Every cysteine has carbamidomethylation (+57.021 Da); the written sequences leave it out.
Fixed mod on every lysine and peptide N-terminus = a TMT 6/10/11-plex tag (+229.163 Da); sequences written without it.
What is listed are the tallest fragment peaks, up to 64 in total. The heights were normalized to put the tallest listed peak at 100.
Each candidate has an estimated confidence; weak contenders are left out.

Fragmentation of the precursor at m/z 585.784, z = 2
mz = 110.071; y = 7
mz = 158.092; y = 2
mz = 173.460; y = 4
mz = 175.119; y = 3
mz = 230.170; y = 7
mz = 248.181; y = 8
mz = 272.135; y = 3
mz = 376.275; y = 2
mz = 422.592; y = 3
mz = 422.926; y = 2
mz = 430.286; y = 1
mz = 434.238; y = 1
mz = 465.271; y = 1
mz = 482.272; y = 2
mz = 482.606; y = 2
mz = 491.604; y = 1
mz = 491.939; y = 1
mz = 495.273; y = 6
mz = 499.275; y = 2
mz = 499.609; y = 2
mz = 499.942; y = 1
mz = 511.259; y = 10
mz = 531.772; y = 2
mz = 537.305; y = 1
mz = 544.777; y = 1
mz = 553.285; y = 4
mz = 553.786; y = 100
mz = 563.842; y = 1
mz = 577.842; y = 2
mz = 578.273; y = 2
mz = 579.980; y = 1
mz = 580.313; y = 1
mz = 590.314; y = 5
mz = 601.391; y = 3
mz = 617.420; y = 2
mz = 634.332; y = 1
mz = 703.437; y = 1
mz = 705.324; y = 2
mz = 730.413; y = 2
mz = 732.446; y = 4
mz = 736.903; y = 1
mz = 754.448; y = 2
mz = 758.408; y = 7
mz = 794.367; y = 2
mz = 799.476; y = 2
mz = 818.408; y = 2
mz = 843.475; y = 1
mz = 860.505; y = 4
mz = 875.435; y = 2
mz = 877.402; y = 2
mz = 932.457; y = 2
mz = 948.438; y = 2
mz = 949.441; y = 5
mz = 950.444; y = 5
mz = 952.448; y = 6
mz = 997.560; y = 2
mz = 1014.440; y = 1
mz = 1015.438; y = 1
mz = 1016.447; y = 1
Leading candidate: M[Oxidation]CMTLGGR (90%)
Modified residues: oxidation on M1; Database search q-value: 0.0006; Stretches of unproven order: M3-G7
Peak identities:
* 158.09 = y1-NH3+
* 175.12 = y1+
* 230.17 = whole tag
* 272.14 = y3-NH3+
* 553.79 = precursor-CH4SO++
* 634.33 = y6+
* 705.32 = b4-CH4SO+
* 794.37 = y7+
* 818.41 = b5-CH4SO+
* 875.44 = b6-CH4SO+
* 932.46 = b7-CH4SO+

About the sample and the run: The biological material was derived from Homo sapiens. Conditions of this sample: material: sperm from semen; clinical group: normal. The protease used was trypsin. MS instrument: Orbitrap Fusion | fragmentation: HCD.